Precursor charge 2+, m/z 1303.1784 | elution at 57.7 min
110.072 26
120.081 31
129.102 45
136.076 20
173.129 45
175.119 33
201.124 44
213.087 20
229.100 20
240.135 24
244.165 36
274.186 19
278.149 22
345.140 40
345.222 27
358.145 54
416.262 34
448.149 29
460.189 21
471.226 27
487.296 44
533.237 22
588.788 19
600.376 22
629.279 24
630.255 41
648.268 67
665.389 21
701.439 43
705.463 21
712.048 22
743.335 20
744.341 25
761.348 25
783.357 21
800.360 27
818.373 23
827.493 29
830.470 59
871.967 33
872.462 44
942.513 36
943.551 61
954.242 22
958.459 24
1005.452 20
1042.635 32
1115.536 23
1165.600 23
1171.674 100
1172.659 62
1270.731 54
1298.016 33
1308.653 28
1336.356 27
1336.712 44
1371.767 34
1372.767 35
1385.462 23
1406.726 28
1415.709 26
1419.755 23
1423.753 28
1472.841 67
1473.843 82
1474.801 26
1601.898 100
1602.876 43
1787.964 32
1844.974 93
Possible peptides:
  SITDQCIGWETTVEVLETLAAAVR: 0.90
PTMs: none
Chemical formula: C113H185N29O39S
Calculated monoisotopic mass: 2604.3105 Da
Error: +12.2 ppm
Matched intensity: 54%
Cleavages seen: 19 of 23
Protein: Phospho-2-dehydro-3-deoxyheptonate aldolase (Amuc_0744, B2UQ45)
Position in protein: 323-346
Species: Akkermansia muciniphila
Order taken from the database: S1-I2, T3-C6
Explained peaks: {"y1": 175.119, "y2": 274.186, "y3": 345.222, "y4": 416.262, "y5": 487.296, "y6": 600.376, "y7": 701.439, "y8": 830.470, "y9": 943.551, "y10": 1042.635, "y11": 1171.674, "y12": 1270.731, "y13": 1371.767, "y14": 1472.841, "y15": 1601.898, "y16": 1787.964, "y17": 1844.974, "b2": 201.124, "b6": 648.268, "b7": 761.348, "b8": 818.373, "b6-H2O": 630.255, "b7-H2O": 743.335, "b8-H2O": 800.360, "a2": 173.129, "internal-TDQ": 345.140, "internal-TDQC": 448.149, "internal-DQCI": 460.189, "y13 isotope": 1372.767, "y14 isotope": 1473.843}

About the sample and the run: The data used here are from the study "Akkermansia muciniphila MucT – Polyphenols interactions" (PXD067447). Organism(s): Akkermansia muciniphila ATCC BAA-835. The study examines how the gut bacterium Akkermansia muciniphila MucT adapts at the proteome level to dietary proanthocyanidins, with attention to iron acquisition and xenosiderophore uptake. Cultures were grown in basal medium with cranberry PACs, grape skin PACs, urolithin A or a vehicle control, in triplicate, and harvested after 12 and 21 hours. Experimental condition: strain: MucT (ATCC BAA-835); material: cells; medium: basal medium; treatment: vehicle control; time: 12 h. Enzyme used for proteolysis: trypsin. Data were collected with HCD fragmentation on Orbitrap Exploris 480.